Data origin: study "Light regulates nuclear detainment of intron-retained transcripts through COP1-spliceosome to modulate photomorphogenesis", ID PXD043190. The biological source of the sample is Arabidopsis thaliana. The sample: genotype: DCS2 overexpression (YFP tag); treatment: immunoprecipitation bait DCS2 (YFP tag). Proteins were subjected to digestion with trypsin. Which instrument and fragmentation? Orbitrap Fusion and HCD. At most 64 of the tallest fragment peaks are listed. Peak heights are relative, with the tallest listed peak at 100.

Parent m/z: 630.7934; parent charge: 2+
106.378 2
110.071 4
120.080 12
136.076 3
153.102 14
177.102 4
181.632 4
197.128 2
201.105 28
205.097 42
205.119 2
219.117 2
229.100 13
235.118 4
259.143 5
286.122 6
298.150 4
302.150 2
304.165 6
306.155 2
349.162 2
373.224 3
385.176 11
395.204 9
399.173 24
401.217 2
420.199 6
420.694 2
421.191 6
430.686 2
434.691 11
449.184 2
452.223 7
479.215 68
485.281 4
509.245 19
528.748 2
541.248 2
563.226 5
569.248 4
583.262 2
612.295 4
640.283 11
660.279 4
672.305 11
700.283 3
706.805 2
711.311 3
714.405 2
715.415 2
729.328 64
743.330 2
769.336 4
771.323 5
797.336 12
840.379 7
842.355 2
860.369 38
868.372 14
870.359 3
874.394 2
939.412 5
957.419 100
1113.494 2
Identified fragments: 110.071 [immonium H], 120.080 [immonium F], 136.076 [immonium Y], 177.102 [a2], 197.128 [internal VP], 201.105 [internal PM-CO], 205.097 [b2], 229.100 [internal PM], 235.118 [internal PH], 286.122 [internal PMG], 298.150 [y3], 304.165 [b3], 306.155 [internal PHA], 349.162 [internal GGPH], 373.224 [a4], 395.204 [y4], 401.217 [b4], 430.686 [y9(2+)], 449.184 [internal PMGY], 452.223 [y5], 479.215 [y10(2+)], 509.245 [y6], 528.748 [y11(2+)], 563.226 [internal PMGYGG], 672.305 [y7], 729.328 [y8], 860.369 [y9], 957.419 [y10]
Hits:
- FGVPMGYGGPHAA	99%
Modifications: none | Elemental formula: C58H81N15O15S | Calculated monoisotopic mass: 1259.5757 Da | Precursor mass error: -2.8 ppm | Explained intensity: 71% | Backbone bonds with an ion: 9 of 12